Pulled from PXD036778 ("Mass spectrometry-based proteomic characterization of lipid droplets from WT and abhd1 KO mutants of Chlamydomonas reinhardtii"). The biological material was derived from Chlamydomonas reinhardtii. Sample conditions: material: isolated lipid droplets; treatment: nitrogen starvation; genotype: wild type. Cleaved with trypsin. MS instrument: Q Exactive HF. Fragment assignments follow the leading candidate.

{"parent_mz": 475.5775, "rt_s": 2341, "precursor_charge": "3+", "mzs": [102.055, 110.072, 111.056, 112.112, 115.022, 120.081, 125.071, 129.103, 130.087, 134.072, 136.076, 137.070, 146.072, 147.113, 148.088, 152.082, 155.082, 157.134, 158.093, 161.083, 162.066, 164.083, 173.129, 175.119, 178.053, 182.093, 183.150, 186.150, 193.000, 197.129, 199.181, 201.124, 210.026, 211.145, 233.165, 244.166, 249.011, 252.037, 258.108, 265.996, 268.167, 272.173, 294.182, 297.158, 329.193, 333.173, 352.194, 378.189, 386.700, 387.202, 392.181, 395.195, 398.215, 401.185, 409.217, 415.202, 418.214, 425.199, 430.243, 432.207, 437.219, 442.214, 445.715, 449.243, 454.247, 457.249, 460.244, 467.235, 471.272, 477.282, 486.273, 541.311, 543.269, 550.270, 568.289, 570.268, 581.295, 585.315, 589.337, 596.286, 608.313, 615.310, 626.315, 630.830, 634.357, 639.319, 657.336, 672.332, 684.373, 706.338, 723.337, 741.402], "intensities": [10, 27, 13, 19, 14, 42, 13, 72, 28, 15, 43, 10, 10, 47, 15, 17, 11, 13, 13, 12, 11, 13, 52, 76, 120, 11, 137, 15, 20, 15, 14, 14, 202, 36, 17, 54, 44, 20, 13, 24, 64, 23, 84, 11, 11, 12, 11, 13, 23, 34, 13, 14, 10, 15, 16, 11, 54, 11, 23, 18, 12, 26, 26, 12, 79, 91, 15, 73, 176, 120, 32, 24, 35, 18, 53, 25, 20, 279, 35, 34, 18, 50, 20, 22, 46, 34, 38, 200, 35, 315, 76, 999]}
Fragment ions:
| m/z | ion |
|---|---|
| 147.113 | y1 +K |
| 294.182 | y2 +F |
| 201.124 | b2 +TV |
| 486.273 | b4 +RE |
| 615.310 | b5 +E |
| 672.332 | b6 +G |
| 129.103 | y1-H2O |
| 130.087 | y1-NH3 |
| 589.337 | y5-NH3 |
| 401.185 | b7-H2O 2+ |
| 173.129 | a2 |
| 454.247 | precursor-CH4SO 3+ |
| 102.055 | immonium E |
| 120.081 | immonium F |
Top candidate: TVREEGM(ox)QALFK (90%)
PTMs: oxidation on M7
Elemental formula: C61H101N17O20S
Calculated monoisotopic mass: 1423.7130 Da
Intensity explained: 16%
Taxon: Chlamydomonas reinhardtii
Measured neutral mass: 1423.711 Da